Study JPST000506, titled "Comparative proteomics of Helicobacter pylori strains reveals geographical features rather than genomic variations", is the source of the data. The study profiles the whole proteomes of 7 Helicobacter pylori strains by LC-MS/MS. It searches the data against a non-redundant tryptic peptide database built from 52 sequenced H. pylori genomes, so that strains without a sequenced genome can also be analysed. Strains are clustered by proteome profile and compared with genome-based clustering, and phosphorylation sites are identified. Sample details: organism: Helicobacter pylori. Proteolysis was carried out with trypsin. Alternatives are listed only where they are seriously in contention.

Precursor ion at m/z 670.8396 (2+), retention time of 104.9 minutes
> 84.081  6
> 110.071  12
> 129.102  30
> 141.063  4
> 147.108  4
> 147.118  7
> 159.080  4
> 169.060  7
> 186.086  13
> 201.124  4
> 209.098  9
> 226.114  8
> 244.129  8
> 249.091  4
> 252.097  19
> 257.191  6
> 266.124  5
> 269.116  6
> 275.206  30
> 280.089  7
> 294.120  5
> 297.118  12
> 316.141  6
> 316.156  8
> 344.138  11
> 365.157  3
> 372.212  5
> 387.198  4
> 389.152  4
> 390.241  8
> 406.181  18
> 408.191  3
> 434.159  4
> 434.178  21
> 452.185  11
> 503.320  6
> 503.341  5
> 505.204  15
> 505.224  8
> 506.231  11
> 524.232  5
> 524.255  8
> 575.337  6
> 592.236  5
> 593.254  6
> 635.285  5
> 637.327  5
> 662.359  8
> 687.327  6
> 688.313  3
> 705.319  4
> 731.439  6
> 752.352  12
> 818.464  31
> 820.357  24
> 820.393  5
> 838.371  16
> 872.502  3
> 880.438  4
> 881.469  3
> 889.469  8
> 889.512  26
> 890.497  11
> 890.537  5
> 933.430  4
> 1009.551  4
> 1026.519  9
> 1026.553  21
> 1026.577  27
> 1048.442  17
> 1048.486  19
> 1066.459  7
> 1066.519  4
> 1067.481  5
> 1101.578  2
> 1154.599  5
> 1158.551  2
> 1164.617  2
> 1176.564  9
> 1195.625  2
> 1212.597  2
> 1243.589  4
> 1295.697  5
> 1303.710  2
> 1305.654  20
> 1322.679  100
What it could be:
#1 E(cam)QHASLDLDKK	0.65
#2 (cam)-EQHASLDLDKK	0.20
#3 something else	0.15
The doubt is over which residue is modified.
Protein match: Large ribosomal subunit protein bL9 (rplI, A0AB37UXW9) | Species: Helicobacter pylori | Neutral mass: 1339.665 Da
Fragment assignments for the leading candidate: K-NH3 immonium 84.081 | H immonium 110.071 | y1-H2O+ 129.102 | y2+ 275.206 | b2-H2O+ 297.118 | y3+ 390.241 | b3-H2O+ 434.178 | b3+ 452.185 | y4+ 503.320 | b4-H2O+ 505.224 | b5-H2O+ 592.236 | b6-H2O+ 705.319 | y6+ 731.439 | y7+ 818.464 | b7-H2O+ 820.357 | b7+ 838.371 | y8+ 889.512 | b8-H2O+ 933.430 | y9-NH3+ 1009.551 | y9+ 1026.553 | b9-H2O+ 1048.486 | b9+ 1066.459 | y10+ 1154.599 | b10-H2O+ 1176.564